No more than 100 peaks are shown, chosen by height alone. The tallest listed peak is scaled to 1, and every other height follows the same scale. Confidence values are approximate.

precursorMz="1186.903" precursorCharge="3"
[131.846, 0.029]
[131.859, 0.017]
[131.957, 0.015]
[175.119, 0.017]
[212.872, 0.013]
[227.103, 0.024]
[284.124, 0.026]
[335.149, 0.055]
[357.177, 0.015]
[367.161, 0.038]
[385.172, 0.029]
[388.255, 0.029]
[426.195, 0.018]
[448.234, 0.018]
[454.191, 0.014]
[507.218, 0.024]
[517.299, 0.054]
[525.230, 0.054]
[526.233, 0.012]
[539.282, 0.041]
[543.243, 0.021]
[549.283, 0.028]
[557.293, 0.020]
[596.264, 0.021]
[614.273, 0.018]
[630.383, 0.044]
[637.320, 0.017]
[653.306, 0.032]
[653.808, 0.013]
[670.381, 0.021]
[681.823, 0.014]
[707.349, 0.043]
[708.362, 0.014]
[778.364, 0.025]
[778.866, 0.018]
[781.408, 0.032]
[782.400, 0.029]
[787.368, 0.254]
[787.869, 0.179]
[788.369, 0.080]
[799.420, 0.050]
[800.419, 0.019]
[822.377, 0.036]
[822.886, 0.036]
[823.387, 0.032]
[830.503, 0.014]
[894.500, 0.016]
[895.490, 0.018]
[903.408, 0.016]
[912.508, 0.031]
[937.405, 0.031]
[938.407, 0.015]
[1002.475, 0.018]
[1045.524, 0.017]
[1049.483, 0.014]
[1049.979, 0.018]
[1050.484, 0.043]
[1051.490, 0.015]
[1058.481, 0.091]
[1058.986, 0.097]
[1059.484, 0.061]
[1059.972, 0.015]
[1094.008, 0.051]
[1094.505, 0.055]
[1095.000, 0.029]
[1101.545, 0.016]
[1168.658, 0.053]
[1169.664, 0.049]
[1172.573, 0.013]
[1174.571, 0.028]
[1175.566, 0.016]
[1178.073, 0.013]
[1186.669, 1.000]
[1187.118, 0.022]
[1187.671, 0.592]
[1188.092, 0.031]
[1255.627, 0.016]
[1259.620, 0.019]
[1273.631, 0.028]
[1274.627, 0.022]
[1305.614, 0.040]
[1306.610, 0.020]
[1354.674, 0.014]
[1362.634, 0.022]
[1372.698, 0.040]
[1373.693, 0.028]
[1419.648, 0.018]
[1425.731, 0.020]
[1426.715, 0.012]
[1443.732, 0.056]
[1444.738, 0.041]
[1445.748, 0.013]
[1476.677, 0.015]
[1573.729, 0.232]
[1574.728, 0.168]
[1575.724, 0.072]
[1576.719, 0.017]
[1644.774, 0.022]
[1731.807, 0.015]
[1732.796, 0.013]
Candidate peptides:
* LASPSGSTSSGLEVVAPEGTSAPGGGPGTLDDSATIC(+57.02)R	99%
Modifications: carbamidomethylation on C37
Elemental formula: C146H240N42O59S
Calculated mass: 3557.6791 Da
Share of listed intensity explained: 49%
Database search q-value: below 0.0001
Protein's organism: Homo sapiens
Precursor neutral mass: 3557.687 Da
Stretches of unproven order: L1-L12, P17-T20, P27-T29, S33-A34
Fragment annotation:
175.119  y1
335.149  y2
448.234  y3
549.283  y4
707.349  y6
822.377  y7
937.405  y8
1050.484  y9
1305.614  y12
653.306  y12 2+
1362.634  y13
681.823  y13 2+
1419.648  y14
1476.677  y15
1573.729  y16
787.368  y16 2+
1644.774  y17
1731.807  y18
1058.481  y22 2+
1094.008  y23 2+
1045.524  b12
1174.571  b13
1273.631  b14
1372.698  b15
1443.732  b16
596.264  y11-NH3 2+
778.364  y16-H2O 2+
1049.483  y22-H2O 2+
1255.627  b14-H2O
1354.674  b15-H2O
1425.731  b16-H2O
227.103  PE internal
284.124  PEG internal
357.177  TSAP internal
385.172  PEGT internal
543.243  PEGTSA internal
653.808  y12 2+ 13C
778.866  y16-H2O 2+ 13C
787.869  y16 2+ 13C
788.369  y16 2+ 13C2
823.387  y7 13C
938.407  y8 13C
1049.979  y22-H2O 2+ 13C
1051.490  y9 13C
1058.986  y22 2+ 13C
1059.484  y22 2+ 13C2
1094.505  y23 2+ 13C
1095.000  y23 2+ 13C2
1175.566  b13 13C
1274.627  b14 13C
1306.610  y12 13C
1373.693  b15 13C
1444.738  b16 13C
1445.748  b16 13C2
1574.728  y16 13C
1575.724  y16 13C2
1576.719  y16 13C3
1732.796  y18 13C

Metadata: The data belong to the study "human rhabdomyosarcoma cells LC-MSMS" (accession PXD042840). Taxonomy: Homo sapiens. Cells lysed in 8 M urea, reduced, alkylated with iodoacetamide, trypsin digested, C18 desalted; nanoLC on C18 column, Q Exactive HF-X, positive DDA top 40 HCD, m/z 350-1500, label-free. The sample: strain: RD cell line; EV-A71 strain H; material: cells; medium: DMEM with 2% FBS; treatment: EV-A71 infection + vehicle (PBS); dose: MOI 0.01; time: 24 h. Proteins were proteolysed with trypsin. Fragmentation: HCD.